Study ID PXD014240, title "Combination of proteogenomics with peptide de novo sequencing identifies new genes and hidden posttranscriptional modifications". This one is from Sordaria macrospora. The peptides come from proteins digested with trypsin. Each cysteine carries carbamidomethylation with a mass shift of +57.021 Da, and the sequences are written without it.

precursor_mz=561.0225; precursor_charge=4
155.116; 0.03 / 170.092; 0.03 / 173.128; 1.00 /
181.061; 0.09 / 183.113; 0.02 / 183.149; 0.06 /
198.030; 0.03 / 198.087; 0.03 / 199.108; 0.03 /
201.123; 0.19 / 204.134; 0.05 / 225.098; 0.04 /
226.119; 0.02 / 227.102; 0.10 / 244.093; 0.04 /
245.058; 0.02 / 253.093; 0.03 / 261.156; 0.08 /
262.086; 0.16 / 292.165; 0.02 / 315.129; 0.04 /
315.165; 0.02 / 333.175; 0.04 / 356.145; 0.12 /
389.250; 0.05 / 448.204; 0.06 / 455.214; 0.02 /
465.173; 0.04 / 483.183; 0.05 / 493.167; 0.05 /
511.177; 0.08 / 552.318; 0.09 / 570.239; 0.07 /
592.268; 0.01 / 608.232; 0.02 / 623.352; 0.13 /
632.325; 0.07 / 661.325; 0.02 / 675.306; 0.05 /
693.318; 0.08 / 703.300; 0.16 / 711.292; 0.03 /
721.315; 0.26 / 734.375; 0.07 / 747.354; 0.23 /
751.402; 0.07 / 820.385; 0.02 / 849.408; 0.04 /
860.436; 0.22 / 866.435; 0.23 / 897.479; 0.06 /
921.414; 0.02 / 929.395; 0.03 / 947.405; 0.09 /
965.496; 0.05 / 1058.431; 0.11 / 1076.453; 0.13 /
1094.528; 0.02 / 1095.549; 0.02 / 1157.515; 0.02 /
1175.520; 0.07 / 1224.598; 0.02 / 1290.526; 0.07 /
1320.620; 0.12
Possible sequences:
1) TVEEDHPIPEEVDQAYKNK [99%]
Modified residues: none; Share of listed intensity explained: 53%; Bond coverage: 11 of 18; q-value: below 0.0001; Protein's organism: Sordaria macrospora; Order not shown by the fragments: T1-V2, E3-H6, P7-I8, P9-E10, N18-K19
Fragment ions: 173.128: a2, 183.113: b2-H2O, 199.108: PE-CO internal, 201.123: b2, 225.098: DH-CO internal, 227.102: PE internal, 244.093: DQ internal, 253.093: DH internal, 261.156: y2, 292.165: YK internal, 315.129: DQA internal, 356.145: b6^2+, 389.250: y3, 455.214: PEEV internal, 511.177: EEDH internal, 552.318: y4, 570.239: PEEVD internal, 623.352: y5, 711.292: b6, 734.375: y6-NH3, 751.402: y6, 849.408: y7-NH3, 866.435: y7, 921.414: b8, 965.496: y8, 1094.528: y9, 1320.620: y11
Probable second peptide in the scan: NM[Oxidation]IDAIDEGK, 2+, precursor 561.26. Ions: 204.134: y2, 262.086: b2, 333.175: y3, 448.204: y4, 632.325: y6, 747.354: y7, 860.436: y8